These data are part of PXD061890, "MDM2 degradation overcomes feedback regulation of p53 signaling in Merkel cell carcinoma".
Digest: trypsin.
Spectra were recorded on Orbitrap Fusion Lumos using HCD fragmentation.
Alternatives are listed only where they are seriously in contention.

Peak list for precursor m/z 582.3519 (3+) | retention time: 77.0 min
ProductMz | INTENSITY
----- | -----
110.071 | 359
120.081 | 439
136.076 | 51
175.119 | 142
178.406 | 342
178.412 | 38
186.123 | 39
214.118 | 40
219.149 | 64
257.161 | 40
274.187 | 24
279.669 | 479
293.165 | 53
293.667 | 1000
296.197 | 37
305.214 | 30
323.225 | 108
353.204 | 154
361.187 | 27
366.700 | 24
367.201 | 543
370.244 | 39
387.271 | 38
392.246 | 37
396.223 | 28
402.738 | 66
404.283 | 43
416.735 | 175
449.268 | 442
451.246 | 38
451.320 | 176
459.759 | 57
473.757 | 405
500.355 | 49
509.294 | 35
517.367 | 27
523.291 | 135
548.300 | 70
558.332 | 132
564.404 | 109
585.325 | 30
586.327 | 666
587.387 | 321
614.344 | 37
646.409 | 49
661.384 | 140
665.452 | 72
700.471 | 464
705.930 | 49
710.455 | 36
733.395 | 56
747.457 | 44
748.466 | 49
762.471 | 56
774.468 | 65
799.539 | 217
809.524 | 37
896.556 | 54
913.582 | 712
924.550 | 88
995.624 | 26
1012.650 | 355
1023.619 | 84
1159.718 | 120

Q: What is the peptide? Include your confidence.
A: [TMTpro]-SGHFVNVLSILVR
Probability: 99%

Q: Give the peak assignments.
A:
293.667: b3^2
913.582: y8
586.327: b3
367.201: b4^2
700.471: y6
449.268: b2
120.081: imm F
473.757: b6^2
110.071: imm H
1012.650: y9
587.387: y5
799.539: y7
416.735: b5^2
175.119: y1
523.291: b7^2
558.332: a3
1159.718: y10
733.395: b4
896.556: y8-17
500.355: y4
257.161: y2-17
214.118: internal VN
186.123: internal VN-28
370.244: y3-17
387.271: y3
392.246: b1
614.344: b9-18^2
305.214: cleaved tag
361.187: internal FVN
995.624: y9-17
274.187: y2

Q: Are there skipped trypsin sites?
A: No missed sites.

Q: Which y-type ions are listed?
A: y1, y2, y3, y4, y5, y6, y7, y8, y9 and y10.

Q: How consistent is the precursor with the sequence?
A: By calculation the m/z is 582.3513, which means an error of +1.1 ppm.